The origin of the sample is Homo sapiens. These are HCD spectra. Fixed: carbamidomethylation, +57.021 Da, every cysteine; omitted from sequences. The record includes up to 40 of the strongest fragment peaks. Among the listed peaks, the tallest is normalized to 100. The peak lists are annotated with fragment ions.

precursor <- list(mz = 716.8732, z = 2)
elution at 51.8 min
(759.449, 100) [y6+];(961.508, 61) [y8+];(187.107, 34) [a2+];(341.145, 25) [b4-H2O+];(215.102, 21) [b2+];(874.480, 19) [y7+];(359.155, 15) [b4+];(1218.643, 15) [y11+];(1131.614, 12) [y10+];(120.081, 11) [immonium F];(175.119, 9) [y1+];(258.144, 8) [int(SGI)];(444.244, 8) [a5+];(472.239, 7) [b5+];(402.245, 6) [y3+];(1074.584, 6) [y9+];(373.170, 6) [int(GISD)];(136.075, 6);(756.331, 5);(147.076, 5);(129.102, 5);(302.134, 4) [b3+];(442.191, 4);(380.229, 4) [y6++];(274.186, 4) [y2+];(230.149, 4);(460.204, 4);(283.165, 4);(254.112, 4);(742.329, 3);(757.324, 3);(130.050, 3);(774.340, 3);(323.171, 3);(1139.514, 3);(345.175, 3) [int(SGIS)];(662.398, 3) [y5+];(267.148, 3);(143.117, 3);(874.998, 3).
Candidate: DVSGISDPFLQVR, 99%
PTMs: none | Elemental formula: C63H101N17O21 | Monoisotopic mass: 1431.7358 Da | Error: -2.8 ppm | Matched intensity: 85% | Cleavages seen: 10 of 12 | From protein: AP-1 complex subunit gamma-1 (AP1G1, O43747) | Taxon: Homo sapiens